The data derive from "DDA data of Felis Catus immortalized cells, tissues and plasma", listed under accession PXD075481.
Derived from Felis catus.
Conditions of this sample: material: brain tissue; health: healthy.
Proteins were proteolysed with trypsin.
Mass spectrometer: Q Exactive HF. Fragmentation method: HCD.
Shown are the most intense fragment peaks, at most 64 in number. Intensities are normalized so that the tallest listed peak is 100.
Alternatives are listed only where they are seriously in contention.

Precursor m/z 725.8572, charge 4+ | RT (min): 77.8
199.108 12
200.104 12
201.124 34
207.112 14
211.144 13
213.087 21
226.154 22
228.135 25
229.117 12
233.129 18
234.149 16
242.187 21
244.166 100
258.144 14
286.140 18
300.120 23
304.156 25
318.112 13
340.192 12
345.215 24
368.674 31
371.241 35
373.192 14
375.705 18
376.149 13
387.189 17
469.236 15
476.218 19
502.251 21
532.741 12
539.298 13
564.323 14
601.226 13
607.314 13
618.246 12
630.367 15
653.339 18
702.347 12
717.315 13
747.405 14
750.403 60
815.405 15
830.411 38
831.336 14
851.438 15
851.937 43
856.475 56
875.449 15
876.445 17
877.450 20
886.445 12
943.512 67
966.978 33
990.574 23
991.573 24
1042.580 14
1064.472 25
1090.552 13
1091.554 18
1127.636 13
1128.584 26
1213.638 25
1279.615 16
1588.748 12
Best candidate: SMKEPLEAQNIPDSFGNVSPEMKPVR - 0.90
Theoretical neutral mass: 2899.4208 Da
Share of listed intensity explained: 24%
Cleavages seen: 10 of 25
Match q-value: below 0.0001
Protein match: Cystatin LXN-type domain-containing protein (LXN, A0ABI7WYP2)
Neutral mass: 2899.400 Da
Peak annotations: internal PDS at 300.120; y3 at 371.241; b4 at 476.218; y11++ at 607.314; y5 at 630.367; b7 at 815.405; y15++ at 830.411; y7 at 856.475; b8 at 886.445; y8 at 943.512; y9 at 1042.580; y11 at 1213.638